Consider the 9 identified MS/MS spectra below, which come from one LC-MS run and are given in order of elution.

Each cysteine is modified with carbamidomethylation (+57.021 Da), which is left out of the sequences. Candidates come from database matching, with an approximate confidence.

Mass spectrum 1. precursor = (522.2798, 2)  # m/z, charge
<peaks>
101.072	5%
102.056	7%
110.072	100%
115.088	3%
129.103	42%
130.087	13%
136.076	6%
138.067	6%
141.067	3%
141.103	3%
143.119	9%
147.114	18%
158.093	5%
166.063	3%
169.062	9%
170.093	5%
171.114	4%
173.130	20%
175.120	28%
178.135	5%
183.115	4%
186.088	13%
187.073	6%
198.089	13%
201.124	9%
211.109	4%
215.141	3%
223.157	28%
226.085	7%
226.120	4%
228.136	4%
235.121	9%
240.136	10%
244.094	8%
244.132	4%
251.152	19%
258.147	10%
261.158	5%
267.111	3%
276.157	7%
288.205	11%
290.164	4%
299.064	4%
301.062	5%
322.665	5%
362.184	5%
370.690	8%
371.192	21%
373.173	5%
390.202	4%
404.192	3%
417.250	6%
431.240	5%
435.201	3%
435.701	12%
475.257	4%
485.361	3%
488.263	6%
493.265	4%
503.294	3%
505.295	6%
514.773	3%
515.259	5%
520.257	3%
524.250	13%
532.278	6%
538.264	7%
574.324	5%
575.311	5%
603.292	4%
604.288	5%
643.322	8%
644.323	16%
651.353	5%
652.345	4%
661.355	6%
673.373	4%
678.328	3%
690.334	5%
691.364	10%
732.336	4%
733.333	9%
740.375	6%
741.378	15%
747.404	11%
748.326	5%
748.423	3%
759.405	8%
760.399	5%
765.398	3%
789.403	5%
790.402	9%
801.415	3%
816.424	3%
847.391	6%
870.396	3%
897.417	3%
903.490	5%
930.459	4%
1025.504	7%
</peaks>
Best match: HLESALNEK as its M+3 isotope
ID confidence: 0.99
Modifications: none
From protein: ATP-dependent RNA helicase DBP2 (DBP2, Q59LU0)
Residues whose order the peaks leave open: none
Peak labels:
102.06  imm(E)
110.07  imm(H)
129.10  y1-H2O
130.09  y1-NH3
147.11  y1
223.16  a2
251.15  b2
258.15  y2-H2O
276.16  y2
322.67  y6-NH3++
362.18  b3-H2O
373.17  y3-NH3
390.20  y3
503.29  y4
520.26  b5-H2O
538.26  b5
574.32  y5
644.32  y6-NH3
651.35  b6
661.36  y6
765.40  b7
790.40  y7
903.49  y8

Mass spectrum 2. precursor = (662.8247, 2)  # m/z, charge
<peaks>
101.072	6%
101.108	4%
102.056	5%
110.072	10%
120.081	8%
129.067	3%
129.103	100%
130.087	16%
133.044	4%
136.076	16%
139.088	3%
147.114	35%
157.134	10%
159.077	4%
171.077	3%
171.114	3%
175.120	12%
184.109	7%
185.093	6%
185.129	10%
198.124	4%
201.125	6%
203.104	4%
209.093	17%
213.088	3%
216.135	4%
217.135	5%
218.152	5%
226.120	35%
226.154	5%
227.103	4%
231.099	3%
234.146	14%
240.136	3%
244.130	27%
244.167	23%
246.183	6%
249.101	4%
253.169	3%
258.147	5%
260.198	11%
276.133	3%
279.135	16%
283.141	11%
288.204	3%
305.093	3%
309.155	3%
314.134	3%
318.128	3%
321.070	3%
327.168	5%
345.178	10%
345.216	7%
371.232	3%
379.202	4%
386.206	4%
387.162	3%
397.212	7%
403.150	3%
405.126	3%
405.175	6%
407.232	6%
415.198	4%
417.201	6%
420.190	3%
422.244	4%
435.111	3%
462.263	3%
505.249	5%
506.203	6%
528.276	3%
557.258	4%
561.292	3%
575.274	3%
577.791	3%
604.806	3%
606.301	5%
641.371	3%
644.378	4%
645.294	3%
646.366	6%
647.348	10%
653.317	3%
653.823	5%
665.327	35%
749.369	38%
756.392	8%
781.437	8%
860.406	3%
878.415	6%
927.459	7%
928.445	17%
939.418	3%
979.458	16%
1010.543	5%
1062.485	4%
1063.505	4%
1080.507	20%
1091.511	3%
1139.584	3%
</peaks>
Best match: DKTTEPFCTPK as its M+1 isotope
ID confidence: 0.99
Modifications: only the fixed ones
From protein: Uncharacterized protein (CAALFM_C202170WA, A0A1D8PGJ8)
Residues whose order the peaks leave open: P6-F7
Peak labels:
101.11  imm(K)
102.06  imm(E)
120.08  imm(F)
129.10  y1-H2O
130.09  y1-NH3
133.04  imm(C(cam))
147.11  y1
216.14  a2
226.12  b2-H2O
227.10  b2-NH3
244.13  b2
244.17  y2
279.14  b5-H2O++
327.17  b3-H2O
345.18  b3
345.22  y3
505.25  y4
557.26  b5-H2O
575.27  b5
604.81  y10++
653.32  parent-H2O++
653.82  parent-H2O++ M+1
749.37  y6
860.41  y7-H2O
878.42  y7
979.46  y8
1062.49  y9-H2O
1080.51  y9

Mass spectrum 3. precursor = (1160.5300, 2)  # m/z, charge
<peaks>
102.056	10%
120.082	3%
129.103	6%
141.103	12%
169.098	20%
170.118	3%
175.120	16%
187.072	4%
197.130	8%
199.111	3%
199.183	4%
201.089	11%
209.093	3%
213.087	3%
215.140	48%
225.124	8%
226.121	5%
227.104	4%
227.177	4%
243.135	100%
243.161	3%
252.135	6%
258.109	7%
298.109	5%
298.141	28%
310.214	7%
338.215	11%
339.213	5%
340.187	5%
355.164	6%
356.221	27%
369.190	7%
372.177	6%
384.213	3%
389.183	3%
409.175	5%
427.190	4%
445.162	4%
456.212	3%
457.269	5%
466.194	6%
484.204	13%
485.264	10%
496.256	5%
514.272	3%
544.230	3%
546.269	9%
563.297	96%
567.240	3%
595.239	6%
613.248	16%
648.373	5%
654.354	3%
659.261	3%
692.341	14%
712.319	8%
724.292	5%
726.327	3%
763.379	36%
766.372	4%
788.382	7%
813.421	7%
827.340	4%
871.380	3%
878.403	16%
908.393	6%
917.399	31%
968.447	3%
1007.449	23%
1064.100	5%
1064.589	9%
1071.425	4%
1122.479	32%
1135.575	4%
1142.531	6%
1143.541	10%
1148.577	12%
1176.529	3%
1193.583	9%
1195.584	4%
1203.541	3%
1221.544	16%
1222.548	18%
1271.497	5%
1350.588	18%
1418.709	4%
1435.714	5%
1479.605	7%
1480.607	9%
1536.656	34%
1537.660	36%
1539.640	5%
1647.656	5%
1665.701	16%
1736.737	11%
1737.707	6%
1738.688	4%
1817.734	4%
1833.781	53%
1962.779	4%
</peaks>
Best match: ELIEPAEGEEVDEDAEPQYR as its M+2 isotope
ID confidence: 0.99
Modifications: none
From protein: Heat shock protein homolog SSE1 (MSI3, Q96VB9)
Residues whose order the peaks leave open: E1-L2, G8-E9, P17-Y19
Peak labels:
102.06  a1
141.10  PA-CO internal
169.10  PA internal
175.12  y1
187.07  EG internal
199.11  EP-CO internal
199.18  LI-CO internal
201.09  AE internal
209.09  EP-H2O internal
215.14  a2
225.12  b2-H2O
226.12  PQ internal
227.10  EP internal
227.18  LI internal
243.14  b2
258.11  AEG internal
298.14  EPA internal
340.19  IEP internal
355.16  EPQ internal
356.22  b3
389.18  PQY internal
445.16  EGEE internal
457.27  a4
484.20  PAEGE internal
485.26  b4
546.27  y4-NH3
563.30  y4
613.25  PAEGEE internal
692.34  y5
763.38  y6
878.40  y7
908.39  y16-H2O++
917.40  y16++
1007.45  y8
1122.48  y9
1203.54  y10-H2O
1221.54  y10
1222.55  y10 M+1
1350.59  y11
1536.66  y13
1537.66  b14-H2O
1665.70  y14
1736.74  y15
1833.78  y16

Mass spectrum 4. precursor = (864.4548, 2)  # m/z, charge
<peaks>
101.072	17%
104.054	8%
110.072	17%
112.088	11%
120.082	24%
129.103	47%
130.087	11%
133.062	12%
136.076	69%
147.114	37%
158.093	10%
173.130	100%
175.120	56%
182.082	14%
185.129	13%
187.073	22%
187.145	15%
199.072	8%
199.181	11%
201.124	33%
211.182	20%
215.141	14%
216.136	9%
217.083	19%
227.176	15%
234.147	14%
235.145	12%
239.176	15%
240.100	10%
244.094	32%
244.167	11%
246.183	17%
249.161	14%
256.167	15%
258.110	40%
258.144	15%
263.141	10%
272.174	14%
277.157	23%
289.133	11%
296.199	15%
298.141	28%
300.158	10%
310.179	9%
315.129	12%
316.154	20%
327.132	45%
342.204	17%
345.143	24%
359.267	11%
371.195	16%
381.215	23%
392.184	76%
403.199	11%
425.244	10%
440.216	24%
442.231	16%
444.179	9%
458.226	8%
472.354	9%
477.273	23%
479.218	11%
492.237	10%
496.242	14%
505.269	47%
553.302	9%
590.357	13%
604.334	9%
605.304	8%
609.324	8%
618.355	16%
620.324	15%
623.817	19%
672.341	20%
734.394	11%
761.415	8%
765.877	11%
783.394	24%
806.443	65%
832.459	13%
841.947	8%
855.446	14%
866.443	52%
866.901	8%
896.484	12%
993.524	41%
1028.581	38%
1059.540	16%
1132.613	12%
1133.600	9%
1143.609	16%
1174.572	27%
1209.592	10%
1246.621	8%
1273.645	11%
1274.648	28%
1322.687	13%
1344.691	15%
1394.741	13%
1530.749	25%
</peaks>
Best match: DTVYVRPQSYIVMR as its M+1 isotope
ID confidence: 0.99
Modifications: none
Residues whose order the peaks leave open: V5-R6, Q8-Y10, V12-M13
Peak labels:
101.07  imm(Q)
104.05  imm(M)
112.09  imm(R-NH3)
136.08  imm(Y)
158.09  y1-NH3
175.12  y1
199.07  b2-H2O
217.08  b2
289.13  y2-NH3
298.14  b3-H2O
316.15  b3
479.22  b4
605.30  b10++
734.39  b6
806.44  y13++
855.45  parent-NH3++
896.48  y7
993.52  y8
1132.61  y9-NH3
1209.59  b10
1322.69  b11
1394.74  y11-NH3

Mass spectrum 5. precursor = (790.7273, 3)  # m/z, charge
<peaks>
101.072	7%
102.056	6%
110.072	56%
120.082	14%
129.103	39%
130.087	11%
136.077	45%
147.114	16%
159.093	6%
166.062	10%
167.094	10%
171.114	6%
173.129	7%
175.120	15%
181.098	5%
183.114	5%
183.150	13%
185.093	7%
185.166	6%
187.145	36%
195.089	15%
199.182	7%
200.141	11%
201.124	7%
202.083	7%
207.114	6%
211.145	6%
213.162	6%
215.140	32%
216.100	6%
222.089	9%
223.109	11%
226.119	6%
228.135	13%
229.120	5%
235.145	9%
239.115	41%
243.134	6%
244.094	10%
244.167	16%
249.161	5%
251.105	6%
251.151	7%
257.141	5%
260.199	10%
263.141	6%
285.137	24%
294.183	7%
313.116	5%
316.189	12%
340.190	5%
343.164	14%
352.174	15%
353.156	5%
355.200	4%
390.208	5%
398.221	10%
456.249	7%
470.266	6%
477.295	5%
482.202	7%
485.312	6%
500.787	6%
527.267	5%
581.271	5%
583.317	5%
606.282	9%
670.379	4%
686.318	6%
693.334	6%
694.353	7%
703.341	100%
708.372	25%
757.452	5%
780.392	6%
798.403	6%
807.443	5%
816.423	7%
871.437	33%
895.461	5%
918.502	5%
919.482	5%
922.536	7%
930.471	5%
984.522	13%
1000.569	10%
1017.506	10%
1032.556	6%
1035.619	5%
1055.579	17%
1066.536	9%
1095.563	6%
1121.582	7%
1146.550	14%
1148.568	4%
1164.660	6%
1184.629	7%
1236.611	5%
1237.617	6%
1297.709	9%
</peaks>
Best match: THNEVLLYYDHIYPFTTSR as its M+1 isotope
ID confidence: 0.99
Modifications: none
Residues whose order the peaks leave open: T1-H2, P14-S18
Peak labels:
102.06  imm(E)
110.07  imm(H)
120.08  imm(F)
136.08  imm(Y)
175.12  y1
239.12  b2
343.16  NEV internal
353.16  b3
456.25  NEVL internal
482.20  b4
581.27  b5
693.33  b11++
694.35  b6
708.37  y6
807.44  b7
871.44  y7
984.52  y8
1121.58  y9
1236.61  y10
1237.62  y10 M+1

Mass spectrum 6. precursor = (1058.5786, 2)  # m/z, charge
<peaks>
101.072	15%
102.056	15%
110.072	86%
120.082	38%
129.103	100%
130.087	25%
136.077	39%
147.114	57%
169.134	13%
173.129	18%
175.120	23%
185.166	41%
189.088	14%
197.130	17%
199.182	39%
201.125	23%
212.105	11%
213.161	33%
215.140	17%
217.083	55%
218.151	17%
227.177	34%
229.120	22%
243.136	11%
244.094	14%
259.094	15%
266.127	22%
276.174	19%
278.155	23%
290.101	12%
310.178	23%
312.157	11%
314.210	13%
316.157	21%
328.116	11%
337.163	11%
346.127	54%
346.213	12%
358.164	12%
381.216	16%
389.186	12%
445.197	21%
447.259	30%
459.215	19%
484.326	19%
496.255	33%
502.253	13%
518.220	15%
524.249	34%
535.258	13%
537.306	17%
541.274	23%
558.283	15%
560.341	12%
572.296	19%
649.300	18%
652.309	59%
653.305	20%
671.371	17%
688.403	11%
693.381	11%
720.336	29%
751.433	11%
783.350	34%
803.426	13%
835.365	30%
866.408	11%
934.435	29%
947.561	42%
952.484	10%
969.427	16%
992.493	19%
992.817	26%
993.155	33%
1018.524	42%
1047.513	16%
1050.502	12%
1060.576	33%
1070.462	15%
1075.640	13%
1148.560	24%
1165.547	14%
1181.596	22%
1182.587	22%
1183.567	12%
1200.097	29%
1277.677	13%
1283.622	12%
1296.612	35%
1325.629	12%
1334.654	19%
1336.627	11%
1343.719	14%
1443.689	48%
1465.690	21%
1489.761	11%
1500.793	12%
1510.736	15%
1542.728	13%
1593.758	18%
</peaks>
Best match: LVSSDIDYFKPVTIGVAYK as its M+1 isotope
ID confidence: 0.95
Modifications: none
Residues whose order the peaks leave open: L1-V2, S3-D5, I6-K10, P11-V12, T13-I14, G15-V16
Peak labels:
120.08  imm(F)
129.10  y1-H2O
130.09  y1-NH3
136.08  imm(Y)
147.11  y1
185.17  a2
213.16  b2
310.18  y2
381.22  y3
502.25  b5
537.31  y5
751.43  y7
947.56  y9

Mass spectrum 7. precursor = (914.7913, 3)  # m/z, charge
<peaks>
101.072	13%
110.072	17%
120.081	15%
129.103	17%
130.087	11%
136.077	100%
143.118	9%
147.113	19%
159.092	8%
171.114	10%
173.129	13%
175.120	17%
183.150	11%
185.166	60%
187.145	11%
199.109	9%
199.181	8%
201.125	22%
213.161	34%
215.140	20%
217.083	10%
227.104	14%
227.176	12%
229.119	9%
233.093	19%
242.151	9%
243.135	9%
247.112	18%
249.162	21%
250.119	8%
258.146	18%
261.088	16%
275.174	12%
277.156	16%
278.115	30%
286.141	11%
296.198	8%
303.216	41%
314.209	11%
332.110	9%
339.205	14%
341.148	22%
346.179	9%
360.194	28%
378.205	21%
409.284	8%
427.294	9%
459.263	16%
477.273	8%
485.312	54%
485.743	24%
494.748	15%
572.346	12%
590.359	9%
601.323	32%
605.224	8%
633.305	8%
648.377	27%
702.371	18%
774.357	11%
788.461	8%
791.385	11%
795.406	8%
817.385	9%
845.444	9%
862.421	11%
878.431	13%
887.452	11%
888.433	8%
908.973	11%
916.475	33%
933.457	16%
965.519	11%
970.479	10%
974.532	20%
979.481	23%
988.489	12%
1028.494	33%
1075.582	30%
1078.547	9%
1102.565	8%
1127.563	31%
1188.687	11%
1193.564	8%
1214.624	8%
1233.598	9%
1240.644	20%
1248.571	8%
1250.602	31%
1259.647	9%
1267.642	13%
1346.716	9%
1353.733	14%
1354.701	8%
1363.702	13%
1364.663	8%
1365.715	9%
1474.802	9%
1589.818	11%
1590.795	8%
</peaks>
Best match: YNPENPQHAITILGDVTDDYPLQK as its M+1 isotope
ID confidence: 0.90
Modifications: none
From protein: asparagine--tRNA ligase (CAALFM_C703640CA, Q59R23)
Residues whose order the peaks leave open: Y1-N2, P3-T11, G14-D15, P21-L22
Peak labels:
101.07  imm(Q)
110.07  imm(H)
129.10  y1-H2O
130.09  y1-NH3
136.08  imm(Y)
147.11  y1
250.12  a2
258.15  y2-NH3
261.09  b2-NH3
275.17  y2
278.12  b2
286.14  LGD internal
332.11  TDD internal
339.21  PLQ internal
341.15  NPE internal
485.31  y4
633.31  b11++
648.38  y5
878.43  y7
979.48  y8
1078.55  y9
1248.57  b11-NH3
1250.60  y11

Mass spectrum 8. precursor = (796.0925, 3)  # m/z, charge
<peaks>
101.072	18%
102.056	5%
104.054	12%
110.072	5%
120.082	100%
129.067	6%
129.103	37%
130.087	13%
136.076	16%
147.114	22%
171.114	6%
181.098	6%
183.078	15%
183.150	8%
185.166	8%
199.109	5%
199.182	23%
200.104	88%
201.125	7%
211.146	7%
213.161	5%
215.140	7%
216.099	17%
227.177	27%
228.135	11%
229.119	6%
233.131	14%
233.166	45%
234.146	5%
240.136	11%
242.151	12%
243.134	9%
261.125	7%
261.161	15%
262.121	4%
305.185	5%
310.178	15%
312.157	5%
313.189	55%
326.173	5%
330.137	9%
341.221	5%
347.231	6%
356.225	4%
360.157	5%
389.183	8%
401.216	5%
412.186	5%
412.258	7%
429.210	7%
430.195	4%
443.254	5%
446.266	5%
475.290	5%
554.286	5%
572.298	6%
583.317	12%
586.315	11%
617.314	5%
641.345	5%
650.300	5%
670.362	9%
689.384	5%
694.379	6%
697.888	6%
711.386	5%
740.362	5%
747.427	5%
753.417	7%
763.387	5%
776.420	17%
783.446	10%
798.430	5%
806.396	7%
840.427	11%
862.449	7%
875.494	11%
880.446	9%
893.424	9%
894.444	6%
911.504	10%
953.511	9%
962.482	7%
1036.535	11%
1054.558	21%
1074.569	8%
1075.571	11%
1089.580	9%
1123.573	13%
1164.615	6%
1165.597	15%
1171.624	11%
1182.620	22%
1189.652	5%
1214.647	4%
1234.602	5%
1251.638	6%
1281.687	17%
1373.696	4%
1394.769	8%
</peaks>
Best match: FLGDEKPLLGGSPYQINFVYK as its M+1 isotope
ID confidence: 0.90
Modifications: none
From protein: Sphingolipid transporter (NCR1, A0A1D8PFW9)
Residues whose order the peaks leave open: F1-L2, G3-S12, N17-V19
Peak labels:
101.07  imm(Q)
102.06  imm(E)
120.08  imm(F)
129.10  y1-H2O
130.09  y1-NH3
136.08  imm(Y)
147.11  y1
228.14  LGG internal
233.17  a2
261.16  b2
310.18  y2
341.22  LLGG internal
389.18  PYQ internal
430.20  GDEK internal
586.32  y9++
670.36  y5
763.39  PYQINF internal
783.45  y6
911.50  y7
1074.57  y8
1075.57  y8 M+1
1171.62  y9
1214.65  b12

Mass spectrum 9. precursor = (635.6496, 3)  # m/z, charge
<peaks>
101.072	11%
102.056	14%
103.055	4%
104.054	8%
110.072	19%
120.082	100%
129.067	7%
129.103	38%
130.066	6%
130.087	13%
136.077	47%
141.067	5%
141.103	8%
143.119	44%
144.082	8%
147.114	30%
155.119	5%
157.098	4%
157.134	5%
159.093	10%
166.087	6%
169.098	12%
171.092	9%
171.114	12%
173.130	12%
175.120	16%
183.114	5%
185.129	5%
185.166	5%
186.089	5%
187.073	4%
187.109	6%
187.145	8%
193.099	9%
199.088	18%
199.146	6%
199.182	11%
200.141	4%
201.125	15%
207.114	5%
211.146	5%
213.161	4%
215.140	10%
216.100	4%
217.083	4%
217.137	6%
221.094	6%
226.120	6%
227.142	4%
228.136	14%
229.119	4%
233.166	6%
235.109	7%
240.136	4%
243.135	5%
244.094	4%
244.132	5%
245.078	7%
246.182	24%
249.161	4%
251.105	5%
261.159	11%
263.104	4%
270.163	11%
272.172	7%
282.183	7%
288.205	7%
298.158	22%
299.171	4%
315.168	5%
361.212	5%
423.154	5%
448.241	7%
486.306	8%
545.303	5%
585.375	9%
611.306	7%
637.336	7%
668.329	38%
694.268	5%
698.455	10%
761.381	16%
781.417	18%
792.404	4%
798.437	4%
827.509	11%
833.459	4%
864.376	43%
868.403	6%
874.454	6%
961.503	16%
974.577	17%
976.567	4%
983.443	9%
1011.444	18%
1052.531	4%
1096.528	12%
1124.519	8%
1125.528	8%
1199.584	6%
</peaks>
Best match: GIDEQLADFIIGYSDVK with a sodium ion in place of a proton (+21.982 Da) (unlocalised)
ID confidence: 0.90
From protein: Mam33p (MAM33, A0A1D8PRG4)
Peak labels:
101.07  imm(Q)
120.08  imm(F)
129.10  y1-H2O
130.09  y1-NH3
136.08  imm(Y)
143.12  a2
147.11  y1
171.11  b2
246.18  y2
361.21  y3
423.15  GYSD internal
448.24  y4
611.31  y5
668.33  y6
781.42  y7
864.38  b8
983.44  a9
1011.44  b9

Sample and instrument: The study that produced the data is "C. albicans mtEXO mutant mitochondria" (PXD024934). Source species: Candida albicans. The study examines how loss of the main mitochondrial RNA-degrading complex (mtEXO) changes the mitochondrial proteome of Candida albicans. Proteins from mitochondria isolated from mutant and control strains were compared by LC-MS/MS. Isolated mitochondria; filter-aided sample preparation with trypsin digestion on 30 kDa spin filters; LC-MS/MS on an LTQ Orbitrap Elite. Sample conditions: material: isolated mitochondria; extract: FASP trypsin digest. The digestion used trypsin. Instrument used: LTQ Orbitrap Elite. Fragmentation used: HCD.